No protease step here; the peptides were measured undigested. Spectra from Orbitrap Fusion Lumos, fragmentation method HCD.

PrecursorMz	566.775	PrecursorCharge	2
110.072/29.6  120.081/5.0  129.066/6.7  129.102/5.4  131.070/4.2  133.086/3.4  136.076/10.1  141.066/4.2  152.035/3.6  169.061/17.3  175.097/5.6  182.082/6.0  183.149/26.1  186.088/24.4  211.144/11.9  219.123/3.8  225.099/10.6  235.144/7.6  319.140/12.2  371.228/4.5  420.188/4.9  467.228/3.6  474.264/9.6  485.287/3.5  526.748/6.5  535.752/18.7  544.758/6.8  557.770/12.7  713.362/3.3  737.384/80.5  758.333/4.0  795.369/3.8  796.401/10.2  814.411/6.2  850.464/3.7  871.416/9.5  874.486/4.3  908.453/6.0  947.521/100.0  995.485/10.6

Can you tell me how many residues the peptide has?
9 residues long.

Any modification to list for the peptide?
No modifications to list.

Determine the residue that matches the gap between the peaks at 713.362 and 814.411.
The gap amounts to 101.049; the matching residue is threonine (T) at residue mass 101.048.

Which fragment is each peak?
182.082 y1; 319.140 y2; 420.188 y3; 795.369 y6; 908.453 y7; 995.485 y8; 225.099 b2; 467.228 b4; 713.362 b6; 814.411 b7; 796.401 b7-H2O; 557.770 precursor-H2O^2; 110.072 immonium H; 120.081 immonium F; 136.076 immonium Y

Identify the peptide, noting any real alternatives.
HSIEVFTHY (0.99)

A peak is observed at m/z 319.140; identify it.
m/z 319.140 = y2; the last 2 residues (HY), charge 1+.

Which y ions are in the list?
y1, y2, y3, y6, y7 and y8.